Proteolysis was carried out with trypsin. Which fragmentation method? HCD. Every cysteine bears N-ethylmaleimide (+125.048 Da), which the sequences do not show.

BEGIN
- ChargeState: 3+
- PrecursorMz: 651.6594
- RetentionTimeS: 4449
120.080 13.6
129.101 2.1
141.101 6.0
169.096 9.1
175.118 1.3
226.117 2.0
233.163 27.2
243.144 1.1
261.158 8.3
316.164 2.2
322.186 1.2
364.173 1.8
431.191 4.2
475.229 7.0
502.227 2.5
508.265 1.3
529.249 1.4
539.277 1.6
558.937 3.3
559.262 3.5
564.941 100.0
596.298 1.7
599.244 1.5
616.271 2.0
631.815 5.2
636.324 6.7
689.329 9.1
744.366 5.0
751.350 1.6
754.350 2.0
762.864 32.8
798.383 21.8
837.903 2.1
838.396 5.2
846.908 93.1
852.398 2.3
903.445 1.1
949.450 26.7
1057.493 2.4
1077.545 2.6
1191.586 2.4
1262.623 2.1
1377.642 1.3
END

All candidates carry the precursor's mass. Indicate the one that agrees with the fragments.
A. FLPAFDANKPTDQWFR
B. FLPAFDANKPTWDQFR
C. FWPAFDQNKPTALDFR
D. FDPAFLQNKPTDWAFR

Answer: A
Matched b and y fragment ions: 21 for A, 19 for B, 3 for C and 6 for D.

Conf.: confident, 99%
Peak labels: imm(F) at 120.080; PA-CO internal at 141.101; PA internal at 169.096; y1 at 175.118; a2 at 233.163; NK internal at 243.144; b2 at 261.158; PAF internal at 316.164; y2 at 322.186; PAFD internal at 431.191; y7++ at 475.229; PAFDA internal at 502.227; y3 at 508.265; y8++ at 539.277; y14+++ at 564.941; y9++ at 596.298; PAFDAN internal at 616.271; y10++ at 631.815; y4 at 636.324; y11++ at 689.329; b7-H2O at 744.366; y5 at 751.350; y12-NH3++ at 754.350; y12++ at 762.864; y13++ at 798.383; y14-H2O++ at 837.903; y14-NH3++ at 838.396; y14++ at 846.908; y6 at 852.398; y15++ at 903.445; y7 at 949.450; y8 at 1077.545; y9 at 1191.586; y10 at 1262.623; y11 at 1377.642